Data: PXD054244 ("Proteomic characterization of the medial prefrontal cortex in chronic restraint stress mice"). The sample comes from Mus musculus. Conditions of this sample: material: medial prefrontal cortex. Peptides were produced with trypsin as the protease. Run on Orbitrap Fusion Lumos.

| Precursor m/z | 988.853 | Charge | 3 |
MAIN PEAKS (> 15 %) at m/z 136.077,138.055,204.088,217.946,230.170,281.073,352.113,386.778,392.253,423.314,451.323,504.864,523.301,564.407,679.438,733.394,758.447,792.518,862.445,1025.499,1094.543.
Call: (+304.21)-WGGQEYSVTTLSEDDTVLDLK(+304.21)
Assignment confidence: probable
PTMs: a TMTpro tag on the N-terminus and a TMTpro tag on K21
Formula: C119[13C]14H208N26[15N]4O45
Theoretical neutral mass: 2963.5261 Da
Intensity explained: 49%
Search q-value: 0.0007
Species: Mus musculus
Observed mass: 2963.537 Da
Stretches of unproven order: W1-Q4, S7-V17
Annotated peaks:
| m/z | ion |
|---|---|
| 451.323 | y1 |
| 862.445 | b5 |
| 792.518 | y4 |
| 564.407 | y2 |
| 1094.543 | b7-H2O |
| 136.077 | imm Y |
| 679.438 | y3 |
| 1025.499 | b6 |
| 733.394 | b4 |